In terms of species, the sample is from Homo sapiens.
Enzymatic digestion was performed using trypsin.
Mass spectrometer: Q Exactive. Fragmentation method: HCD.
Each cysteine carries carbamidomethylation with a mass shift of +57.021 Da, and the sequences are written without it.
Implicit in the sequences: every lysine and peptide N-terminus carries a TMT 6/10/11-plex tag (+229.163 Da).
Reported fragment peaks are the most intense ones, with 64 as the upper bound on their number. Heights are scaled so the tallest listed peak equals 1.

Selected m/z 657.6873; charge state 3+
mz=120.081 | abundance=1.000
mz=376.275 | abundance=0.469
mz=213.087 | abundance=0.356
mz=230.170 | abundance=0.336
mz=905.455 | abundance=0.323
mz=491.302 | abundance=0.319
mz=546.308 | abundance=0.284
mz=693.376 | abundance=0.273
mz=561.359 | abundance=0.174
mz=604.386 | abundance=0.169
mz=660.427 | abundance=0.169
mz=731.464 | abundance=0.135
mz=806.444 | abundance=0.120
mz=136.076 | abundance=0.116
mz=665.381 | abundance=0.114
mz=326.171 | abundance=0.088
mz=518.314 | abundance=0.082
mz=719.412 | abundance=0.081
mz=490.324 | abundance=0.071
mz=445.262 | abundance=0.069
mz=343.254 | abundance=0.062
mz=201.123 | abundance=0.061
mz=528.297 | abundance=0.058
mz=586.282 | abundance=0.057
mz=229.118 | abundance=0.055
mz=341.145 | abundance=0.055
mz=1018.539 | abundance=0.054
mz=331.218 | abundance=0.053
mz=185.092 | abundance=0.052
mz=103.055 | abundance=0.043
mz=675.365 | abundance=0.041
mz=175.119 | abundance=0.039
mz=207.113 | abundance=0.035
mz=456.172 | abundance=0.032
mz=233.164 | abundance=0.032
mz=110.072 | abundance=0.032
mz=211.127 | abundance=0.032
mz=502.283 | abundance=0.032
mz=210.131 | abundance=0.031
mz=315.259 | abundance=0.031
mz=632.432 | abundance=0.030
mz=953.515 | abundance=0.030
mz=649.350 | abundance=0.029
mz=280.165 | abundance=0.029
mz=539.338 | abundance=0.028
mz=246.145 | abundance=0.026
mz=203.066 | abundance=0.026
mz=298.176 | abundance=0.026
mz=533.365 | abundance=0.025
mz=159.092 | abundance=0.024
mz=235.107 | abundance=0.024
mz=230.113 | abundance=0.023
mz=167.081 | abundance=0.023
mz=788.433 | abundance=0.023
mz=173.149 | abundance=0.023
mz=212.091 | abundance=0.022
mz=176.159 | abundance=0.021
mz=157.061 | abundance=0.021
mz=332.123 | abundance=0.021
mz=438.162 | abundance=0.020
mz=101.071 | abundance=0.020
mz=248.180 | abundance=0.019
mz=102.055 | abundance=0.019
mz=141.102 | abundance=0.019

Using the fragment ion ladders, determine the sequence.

Precursor record: m/z 657.6873 | charge 3+ | neutral mass 1970.040 Da.

y series, read from the C-terminus, starting from water plus a proton (19.018):
y1 376.275: +357.257 = K(+229.16)
y2 491.302: +115.027 = D
y3 604.386: +113.084 = L/I
y4 719.412: +115.026 = D
y5 806.444: +87.032 = S
y6 953.515: +147.071 = F
Delta mass, final y ion to intact peptide (MH+): 1017.53 = a gap, left open

From a start of one proton (1.007), the b ions read from the N-terminal end:
b1 331.218: +330.211 = T with the terminal +229.16
b2 445.262: +114.044 = N
b3 546.308: +101.046 = T
b4 693.376: +147.068 = F
b6 905.455: +212.079 = a gap that could be D + P
b7 1018.539: +113.084 = L/I

Together the steps give TNTF[212.079 Da]LFSDLDK, with each open stretch written as its mass. L stands for leucine or isoleucine, which have the same mass.

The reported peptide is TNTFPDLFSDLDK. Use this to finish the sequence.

PD weighs 212.080, for the gap of 212.079.
Whole peptide: calculated 1970.040 Da, measured 1970.040.

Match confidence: 99%
Fragment ions: {"F immonium": 120.08, "internal PD-CO": 185.09, "internal DL-CO": 201.12, "internal SD": 203.07, "internal FS-CO": 207.11, "internal PD": 213.09, "internal DL": 229.12, "whole tag": 230.17, "internal FS": 235.11, "internal PDL": 326.17, "b1": 331.22, "y1": 376.28, "b2": 445.26, "y2": 491.30, "a3": 518.31, "b3-H2O": 528.30, "b3": 546.31, "y3": 604.39, "a4": 665.38, "b4-H2O": 675.37, "b4": 693.38, "y4": 719.41, "y5-H2O": 788.43, "y5": 806.44, "b6": 905.46, "y6": 953.52, "b7": 1018.54}